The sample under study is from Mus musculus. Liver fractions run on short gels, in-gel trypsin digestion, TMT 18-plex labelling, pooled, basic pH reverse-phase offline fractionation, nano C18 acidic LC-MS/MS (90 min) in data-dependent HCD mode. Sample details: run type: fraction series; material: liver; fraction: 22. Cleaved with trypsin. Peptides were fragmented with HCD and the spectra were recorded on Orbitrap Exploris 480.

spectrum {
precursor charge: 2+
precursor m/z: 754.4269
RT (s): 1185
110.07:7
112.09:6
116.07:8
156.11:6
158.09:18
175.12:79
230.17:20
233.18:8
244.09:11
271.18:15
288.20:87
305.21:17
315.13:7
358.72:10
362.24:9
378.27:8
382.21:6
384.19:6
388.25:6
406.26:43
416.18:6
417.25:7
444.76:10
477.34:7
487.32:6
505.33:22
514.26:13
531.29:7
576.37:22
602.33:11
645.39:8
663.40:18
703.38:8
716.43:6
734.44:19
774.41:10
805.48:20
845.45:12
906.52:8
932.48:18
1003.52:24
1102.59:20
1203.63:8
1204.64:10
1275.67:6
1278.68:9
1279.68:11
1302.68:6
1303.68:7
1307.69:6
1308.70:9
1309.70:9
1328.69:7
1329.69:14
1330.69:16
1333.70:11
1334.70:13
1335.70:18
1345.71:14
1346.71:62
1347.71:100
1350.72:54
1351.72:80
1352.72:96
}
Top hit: [TMTpro]-TVASAATANEIR (prob. 0.99)
Mods: a TMTpro tag on the N-terminus
Explained intensity: 46%
Protein: RalBP1-associated Eps domain-containing protein 1 (Reps1, O54916)
Species: Mus musculus
Residues whose order the peaks leave open: none
Matched peaks: y1 at 175.12 | y2 at 288.20 | y3 at 417.25 | y4 at 531.29 | y5 at 602.33 | y6 at 703.38 | y7 at 774.41 | y8 at 845.45 | y9 at 932.48 | y10 at 1003.52 | y11 at 1102.59 | b1 at 406.26 | b2 at 505.33 | b3 at 576.37 | b4 at 663.40 | b5 at 734.44 | b6 at 805.48 | b7 at 906.52 | y1-17 at 158.09 | y2-17 at 271.18 | y4-17 at 514.26 | b2-18 at 487.32 | b4-18 at 645.39 | b5-18 at 716.43 | a1 at 378.27 | a2 at 477.34 | int. NE at 244.09 | int. ANE at 315.13 | int. TANE at 416.18 | imm. R-17 at 112.09 | whole tag at 305.21